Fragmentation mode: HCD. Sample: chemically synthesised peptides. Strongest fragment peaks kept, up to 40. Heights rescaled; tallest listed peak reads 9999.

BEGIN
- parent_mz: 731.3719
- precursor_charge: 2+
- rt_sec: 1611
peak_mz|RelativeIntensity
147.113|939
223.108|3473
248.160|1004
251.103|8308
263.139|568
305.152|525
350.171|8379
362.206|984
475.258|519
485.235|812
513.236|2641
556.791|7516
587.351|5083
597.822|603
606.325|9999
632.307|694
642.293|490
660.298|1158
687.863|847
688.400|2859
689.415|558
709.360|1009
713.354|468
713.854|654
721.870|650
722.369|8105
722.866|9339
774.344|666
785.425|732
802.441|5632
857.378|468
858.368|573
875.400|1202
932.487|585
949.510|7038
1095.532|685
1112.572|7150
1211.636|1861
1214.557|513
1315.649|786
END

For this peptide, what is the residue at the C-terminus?
Lysine (K).

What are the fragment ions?
147.113 is y1, 223.108 is a2, 248.160 is y2, 251.103 is b2, 263.139 is int YV, 350.171 is b3, 362.206 is y3, 475.258 is y8^2, 513.236 is b4, 556.791 is y9^2, 587.351 is y5, 606.325 is y10^2, 632.307 is a5, 642.293 is b5-H2O, 660.298 is b5, 687.863 is y11^2, 688.400 is y6, 722.369 is precursor-H2O^2, 722.866 is precursor-NH3^2, 774.344 is b6, 785.425 is y7-NH3, 802.441 is y7, 857.378 is b7-H2O, 858.368 is b7-NH3, 875.400 is b7, 932.487 is y8-NH3, 949.510 is y8, 1095.532 is y9-NH3, 1112.572 is y9, 1211.636 is y10, 1315.649 is b11

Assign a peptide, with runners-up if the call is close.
{"SYVYFNTPKNTK": "99%"}

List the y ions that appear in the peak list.
y1, y2, y3, y5, y6, y7, y8, y9, y10 and y11.

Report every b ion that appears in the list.
b2, b3, b4, b5, b6, b7 and b11.

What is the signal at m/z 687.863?
The signal at m/z 687.863 is annotated y11^2: the last 11 residues (YVYFNTPKNTK), charge 2+.